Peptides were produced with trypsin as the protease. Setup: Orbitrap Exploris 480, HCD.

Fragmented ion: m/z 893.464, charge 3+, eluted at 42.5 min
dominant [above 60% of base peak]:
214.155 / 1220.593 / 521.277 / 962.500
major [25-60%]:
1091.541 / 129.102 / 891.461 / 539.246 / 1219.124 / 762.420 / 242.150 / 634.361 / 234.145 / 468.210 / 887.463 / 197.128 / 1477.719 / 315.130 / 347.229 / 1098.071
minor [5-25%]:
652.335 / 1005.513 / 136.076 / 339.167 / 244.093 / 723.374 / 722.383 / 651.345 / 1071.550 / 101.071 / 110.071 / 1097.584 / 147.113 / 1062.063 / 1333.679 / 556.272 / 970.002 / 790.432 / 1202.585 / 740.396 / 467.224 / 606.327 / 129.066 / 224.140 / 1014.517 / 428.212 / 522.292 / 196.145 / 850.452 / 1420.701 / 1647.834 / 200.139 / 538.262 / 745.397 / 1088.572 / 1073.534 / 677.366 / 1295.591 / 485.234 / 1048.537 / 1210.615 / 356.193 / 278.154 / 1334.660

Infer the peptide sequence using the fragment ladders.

Precursor neutral mass is 2677.370 Da (m/z 893.464, charge state 3+).

y series, reading in from the C-terminus, initial value water plus a proton (19.018):
y1 147.113: +128.095 = K
y2 234.145: +87.032 = S
y3 347.229: +113.084 = L/I
y ion 521.277: +174.048 = a gap that fits A + C, or S + S (order open)
y ion 634.361: +113.084 = L/I
y ion 762.420: +128.059 = Q
y ion 891.461: +129.041 = E
y ion 962.500: +71.039 = A
y ion 1091.541: +129.041 = E
y ion 1220.593: +129.052 = E
y ion 1333.679: +113.086 = L/I
y ion 1420.701: +87.022 = S
y ion 1477.719: +57.018 = G
y ion 1647.834: +170.115 = a gap that fits A + V, or G + L/I (order open)
End of the y ladder to MH+: 1030.54 = an unread stretch

b-ion ladder, read starting at the N-terminus, from a single proton (1.007):
b2 242.150: +241.143 = a gap that fits L/I + Q (order open)
b3 356.193: +114.043 = N
b4 485.234: +129.041 = E
b5 556.272: +71.038 = A
b7 740.396: +184.124 = a gap that fits A + L/I (order open)
b ion 1088.572: +348.176 = an unread stretch

Given the precursor mass, the b ion at 740.396 and the y ion at 1647.834 break bonds that are 291.15 apart: a gap that fits K + Y (order open)
Given the precursor mass, the b ion at 1088.572 and the y ion at 1647.834 break bonds that are 57.02 apart: G
Given the precursor mass, the b ion at 1088.572 and the y ion at 1477.719 break bonds that are 113.09 apart: L/I

Reading, N- to C-terminus: [gap 241.143]NEA[gap 184.124][gap 291.15]GLGSLEEAEQL[gap 174.048]LSK (unresolved stretches are given as masses). L stands for leucine or isoleucine, which have the same mass.

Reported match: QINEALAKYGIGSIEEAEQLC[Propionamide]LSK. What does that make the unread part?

241.143 Da is QI, whose residues add up to 241.143.
184.124 Da is LA, whose residues add up to 184.121.
291.15 Da is KY, whose residues add up to 291.158.
174.048 Da is C[Propionamide], whose residues add up to 174.046.
Whole peptide: calculated 2677.363 Da, measured 2677.370.

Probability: 0.90
Peak annotations: 147.113 = y1; 234.145 = y2; 347.229 = y3; 521.277 = y4; 634.361 = y5; 762.420 = y6; 891.461 = y7; 962.500 = y8; 1091.541 = y9; 1220.593 = y10; 1333.679 = y11; 1420.701 = y12; 1477.719 = y13; 1647.834 = y15; 970.002 = y17++; 1005.513 = y18++; 1062.063 = y19++; 1097.584 = y20++; 1219.124 = y22++; 242.150 = b2; 356.193 = b3; 485.234 = b4; 556.272 = b5; 740.396 = b7; 1088.572 = b10; 129.102 = y1-H2O; 745.397 = y6-NH3; 1073.534 = y9-H2O; 1202.585 = y10-H2O; 1210.615 = y22-NH3++; 224.140 = b2-H2O; 339.167 = b3-NH3; 467.224 = b4-H2O; 468.210 = b4-NH3; 538.262 = b5-H2O; 539.246 = b5-NH3; 651.345 = b6-H2O; 652.335 = b6-NH3; 722.383 = b7-H2O; 723.374 = b7-NH3; 1014.517 = b9-NH3; 1071.550 = b10-NH3; 101.071 = a1; 214.155 = a2; 887.463 = precursor-H2O+++; 200.139 = internal AK; 244.093 = internal NE; 315.130 = internal NEA; 428.212 = internal INEA; 136.076 = Y immonium